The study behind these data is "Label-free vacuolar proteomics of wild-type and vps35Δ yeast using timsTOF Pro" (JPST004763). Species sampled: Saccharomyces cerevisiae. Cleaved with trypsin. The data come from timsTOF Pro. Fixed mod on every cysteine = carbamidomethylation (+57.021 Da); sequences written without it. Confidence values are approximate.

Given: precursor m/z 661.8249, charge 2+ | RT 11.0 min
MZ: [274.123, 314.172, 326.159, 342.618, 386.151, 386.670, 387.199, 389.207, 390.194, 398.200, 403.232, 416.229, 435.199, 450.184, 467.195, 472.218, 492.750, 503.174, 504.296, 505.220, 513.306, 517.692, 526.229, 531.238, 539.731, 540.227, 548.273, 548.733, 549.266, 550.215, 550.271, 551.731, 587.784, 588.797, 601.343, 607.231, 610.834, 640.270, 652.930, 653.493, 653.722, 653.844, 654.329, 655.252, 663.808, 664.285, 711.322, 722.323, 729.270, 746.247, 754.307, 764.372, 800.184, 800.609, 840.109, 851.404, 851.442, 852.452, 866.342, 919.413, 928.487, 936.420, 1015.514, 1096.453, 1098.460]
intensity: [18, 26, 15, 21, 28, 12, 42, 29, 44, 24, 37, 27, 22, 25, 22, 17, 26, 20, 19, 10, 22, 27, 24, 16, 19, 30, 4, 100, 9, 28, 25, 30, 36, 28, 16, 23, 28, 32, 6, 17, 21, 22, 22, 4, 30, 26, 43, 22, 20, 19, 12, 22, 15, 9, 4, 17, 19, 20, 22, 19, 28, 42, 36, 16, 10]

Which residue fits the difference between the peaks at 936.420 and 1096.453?
For a gap of 160.033, the match is cysteine (C) with carbamidomethylation, with residue mass 160.031.

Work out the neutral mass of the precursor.
Computed: 1321.635 Da. Method: (m/z − 1.00728) × 2.

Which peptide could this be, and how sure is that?
LICPQYGTENK
P(correct): 0.99

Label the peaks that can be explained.
- b3, 387.199
- y3, 390.194
- y5-NH3, 531.238
- y9-H2O²⁺, 539.731
- y9-NH3²⁺, 540.227
- y9²⁺, 548.733
- y6, 711.322
- y8-NH3, 919.413
- y8, 936.420
- y9, 1096.453